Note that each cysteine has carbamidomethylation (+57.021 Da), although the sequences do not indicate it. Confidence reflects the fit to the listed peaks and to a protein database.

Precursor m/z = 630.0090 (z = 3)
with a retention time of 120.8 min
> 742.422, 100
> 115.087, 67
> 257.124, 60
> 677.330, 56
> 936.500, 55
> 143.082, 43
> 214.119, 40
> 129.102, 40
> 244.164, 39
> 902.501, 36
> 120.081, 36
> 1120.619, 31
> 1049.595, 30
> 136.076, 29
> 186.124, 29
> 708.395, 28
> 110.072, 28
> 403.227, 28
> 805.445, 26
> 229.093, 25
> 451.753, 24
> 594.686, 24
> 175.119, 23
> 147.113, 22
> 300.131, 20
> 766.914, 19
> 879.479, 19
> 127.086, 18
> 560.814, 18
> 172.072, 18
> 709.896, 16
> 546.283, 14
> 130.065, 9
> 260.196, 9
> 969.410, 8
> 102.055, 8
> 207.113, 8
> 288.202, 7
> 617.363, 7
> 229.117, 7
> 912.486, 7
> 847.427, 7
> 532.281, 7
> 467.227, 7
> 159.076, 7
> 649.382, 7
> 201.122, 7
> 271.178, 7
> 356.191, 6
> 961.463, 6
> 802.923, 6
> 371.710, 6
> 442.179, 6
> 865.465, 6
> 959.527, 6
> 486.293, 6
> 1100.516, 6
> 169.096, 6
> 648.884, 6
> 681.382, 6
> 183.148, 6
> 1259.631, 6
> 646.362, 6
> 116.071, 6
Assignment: [+43.0058]-VNVNGGAIALGHPLGATGAR [0.90]
Formula: C80H134N28O25
Theoretical neutral mass: 1887.0075 Da
Precursor mass error: -1.2 ppm
Intensity explained: 53%
Neutral mass: 1887.005 Da
Stretches of unproven order: G6-A7, P13-L14, G15-A19
Labelled peaks:
> 742.422, 100 [y(8)]
> 115.087, 67 [a(1)]
> 257.124, 60 [b(2)]
> 677.330, 56 [unassigned]
> 936.500, 55 [y(10)]
> 143.082, 43 [b(1)]
> 214.119, 40 [internal NV]
> 129.102, 40 [unassigned]
> 244.164, 39 [unassigned]
> 902.501, 36 [unassigned]
> 120.081, 36 [unassigned]
> 1120.619, 31 [y(12)]
> 1049.595, 30 [y(11)]
> 136.076, 29 [unassigned]
> 186.124, 29 [internal NV-CO]
> 708.395, 28 [unassigned]
> 110.072, 28 [imm H]
> 403.227, 28 [unassigned]
> 805.445, 26 [unassigned]
> 229.093, 25 [internal NGG]
> 451.753, 24 [unassigned]
> 594.686, 24 [unassigned]
> 175.119, 23 [y(1)]
> 147.113, 22 [unassigned]
> 300.131, 20 [internal NGGA]
> 766.914, 19 [y(17)++]
> 879.479, 19 [y(9)]
> 127.086, 18 [unassigned]
> 560.814, 18 [y(12)++]
> 172.072, 18 [internal NG]
> 709.896, 16 [y(16)++]
> 546.283, 14 [unassigned]
> 130.065, 9 [unassigned]
> 260.196, 9 [unassigned]
> 969.410, 8 [unassigned]
> 102.055, 8 [unassigned]
> 207.113, 8 [unassigned]
> 288.202, 7 [unassigned]
> 617.363, 7 [y(13)++]
> 229.117, 7 [unassigned]
> 912.486, 7 [unassigned]
> 847.427, 7 [unassigned]
> 532.281, 7 [y(6)]
> 467.227, 7 [unassigned]
> 159.076, 7 [internal TG]
> 649.382, 7 [unassigned]
> 201.122, 7 [unassigned]
> 271.178, 7 [unassigned]
> 356.191, 6 [b(3)]
> 961.463, 6 [unassigned]
> 802.923, 6 [unassigned]
> 371.710, 6 [y(8)++]
> 442.179, 6 [unassigned]
> 865.465, 6 [unassigned]
> 959.527, 6 [unassigned]
> 486.293, 6 [unassigned]
> 1100.516, 6 [unassigned]
> 169.096, 6 [unassigned]
> 648.884, 6 [unassigned]
> 681.382, 6 [y(15)++]
> 183.148, 6 [unassigned]
> 1259.631, 6 [unassigned]
> 646.362, 6 [unassigned]
> 116.071, 6 [unassigned]

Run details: The peptides come from proteins digested with trypsin. Note that the instrument was Q Exactive.